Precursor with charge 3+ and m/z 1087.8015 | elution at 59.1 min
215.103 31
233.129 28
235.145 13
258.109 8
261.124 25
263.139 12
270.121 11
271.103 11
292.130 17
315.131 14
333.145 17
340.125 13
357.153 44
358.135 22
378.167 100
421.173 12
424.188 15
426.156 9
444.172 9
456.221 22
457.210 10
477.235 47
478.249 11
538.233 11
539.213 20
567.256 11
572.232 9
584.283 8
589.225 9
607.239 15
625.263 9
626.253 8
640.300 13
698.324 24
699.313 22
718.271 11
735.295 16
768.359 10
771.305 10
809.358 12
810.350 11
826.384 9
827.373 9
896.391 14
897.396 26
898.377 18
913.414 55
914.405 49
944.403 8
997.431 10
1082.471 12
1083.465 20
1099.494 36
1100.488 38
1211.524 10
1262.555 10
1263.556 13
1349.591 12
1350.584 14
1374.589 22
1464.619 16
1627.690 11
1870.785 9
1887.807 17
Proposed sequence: DVYVYQEGEQYPYYN(deam)SYWSQNQVSNH - strong
Modified residues: deamidation on N15 | Formula: C148H193N35O50 | Precursor error: +5.9 ppm | Cleavages seen: 21 of 25 | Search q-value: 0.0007 | Protein match: Arylphorin (LOC113516268, Q24995) | Location: 677-702 | Neutral mass: 3260.383 Da | Residues whose order the peaks leave open: D1-V2, G8-E9, P12-Y13, N25-H26
Fragment matches: 215.103 -> b_2 | 233.129 -> int. YP-CO | 235.145 -> int. VY-CO | 258.109 -> int. QE | 261.124 -> int. YP | 263.139 -> int. VY | 270.121 -> y_2 | 292.130 -> int. YQ | 315.131 -> int. QEG | 340.125 -> y_3-NH3 | 357.153 -> y_3 | 378.167 -> b_3 | 421.173 -> int. YQE | 424.188 -> int. YPY | 444.172 -> int. QEGE | 456.221 -> y_4 | 457.210 -> y_8^2 | 477.235 -> b_4 | 539.213 -> int. PYYN(deam) | 567.256 -> y_5-NH3 | 584.283 -> y_5 | 640.300 -> b_5 | 698.324 -> y_6 | 768.359 -> b_6 | 809.358 -> y_7-NH3 | 826.384 -> y_7 | 896.391 -> y_8-NH3 | 897.396 -> b_7 | 913.414 -> y_8 | 944.403 -> y_15^2 | 1082.471 -> y_9-NH3 | 1083.465 -> b_9 | 1099.494 -> y_9 | 1100.488 -> y_9+i | 1211.524 -> b_10 | 1262.555 -> y_10 | 1263.556 -> y_10+i | 1349.591 -> y_11 | 1350.584 -> y_11+i | 1374.589 -> b_11 | 1464.619 -> y_12 | 1627.690 -> y_13 | 1870.785 -> y_15-NH3 | 1887.807 -> y_15

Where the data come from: The specimen is from Galleria mellonella. Sample conditions: material: saliva; time: larva; medium: beeswax. The protease here was trypsin. Source instrument: Q Exactive HF.